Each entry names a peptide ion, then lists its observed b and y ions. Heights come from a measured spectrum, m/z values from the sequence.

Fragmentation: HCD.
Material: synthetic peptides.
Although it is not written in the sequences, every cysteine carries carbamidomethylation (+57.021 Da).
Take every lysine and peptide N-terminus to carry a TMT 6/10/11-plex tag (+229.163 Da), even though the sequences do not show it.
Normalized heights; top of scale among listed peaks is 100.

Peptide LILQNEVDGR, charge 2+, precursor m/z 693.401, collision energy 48
175.12 18 y(1)
232.14 100 y(2)
343.25 58 b(1)
347.17 5 y(3)
446.24 4 y(4)
456.34 32 b(2)
569.42 14 b(3)
575.28 1 y(5)
689.32 1 y(6)
697.48 6 b(4)
811.52 3 b(5)
930.46 1 y(8)

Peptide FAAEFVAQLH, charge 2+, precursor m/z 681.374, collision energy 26
156.08 100 y(1)
269.16 38 y(2)
377.24 4 b(1)
397.22 9 y(3)
468.26 12 y(4)
519.31 3 b(3)
567.32 2 y(5)
648.36 10 b(4)
714.39 3 y(6)
795.42 22 b(5)
894.49 23 b(6)
914.47 2 y(8)
965.53 20 b(7)
985.51 1 y(9)
1093.59 37 b(8)
1206.67 44 b(9)

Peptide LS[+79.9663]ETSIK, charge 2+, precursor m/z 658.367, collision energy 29
343.25 85 b(1)
376.28 100 y(1)
489.36 31 y(2)
510.25 18 b(2)
576.39 45 y(3)
639.30 21 b(3)
677.44 66 y(4)
740.34 6 b(4)
806.48 56 y(5)
940.46 4 b(6)
973.48 7 y(6)